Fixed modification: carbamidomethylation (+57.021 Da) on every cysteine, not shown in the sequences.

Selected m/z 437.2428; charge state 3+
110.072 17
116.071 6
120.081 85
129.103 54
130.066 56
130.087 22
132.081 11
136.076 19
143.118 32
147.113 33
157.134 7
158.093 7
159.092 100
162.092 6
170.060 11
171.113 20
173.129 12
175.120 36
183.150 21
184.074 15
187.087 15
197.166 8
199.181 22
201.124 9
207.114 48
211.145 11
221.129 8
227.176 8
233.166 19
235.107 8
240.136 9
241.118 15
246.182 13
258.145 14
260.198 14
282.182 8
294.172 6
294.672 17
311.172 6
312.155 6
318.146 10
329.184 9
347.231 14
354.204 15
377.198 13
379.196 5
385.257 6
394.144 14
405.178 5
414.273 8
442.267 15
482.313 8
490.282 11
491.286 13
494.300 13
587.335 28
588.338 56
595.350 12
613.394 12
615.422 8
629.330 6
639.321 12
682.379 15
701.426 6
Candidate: KEALWSTFSIK [very strong, 99%]
Molecular formula: C62H96N14O17 | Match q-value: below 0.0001 | Protein: D-lactate dehydrogenase (cytochrome) (NCU00904, Q7SCV2) | Protein positions: 448-458 | Taxon: Neurospora crassa
Fragment matches: 120.081: Imm-F, 129.103: y(1)-H2O, 130.087: y(1)-NH3, 147.113: y(1), 159.092: Imm-W, 240.136: b(2)-H2O, 241.118: b(2)-NH3, 258.145: b(2), 260.198: y(2), 311.172: b(3)-H2O, 312.155: b(3)-NH3, 329.184: b(3), 347.231: y(3), 414.273: a(4), 442.267: b(4), 494.300: y(4), 595.350: y(5), 682.379: y(6)

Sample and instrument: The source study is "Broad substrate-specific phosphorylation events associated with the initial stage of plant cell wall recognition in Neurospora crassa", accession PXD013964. Derived from Neurospora crassa. The sample: strain: FGSC 2489; genotype: wild type; medium: Vogel's salts, pre-grown on 2% sucrose; treatment: D-xylose; dose: 2 mM; time: 2 minute. Enzymatic digestion was performed using trypsin. Mass spectrometer: Q Exactive.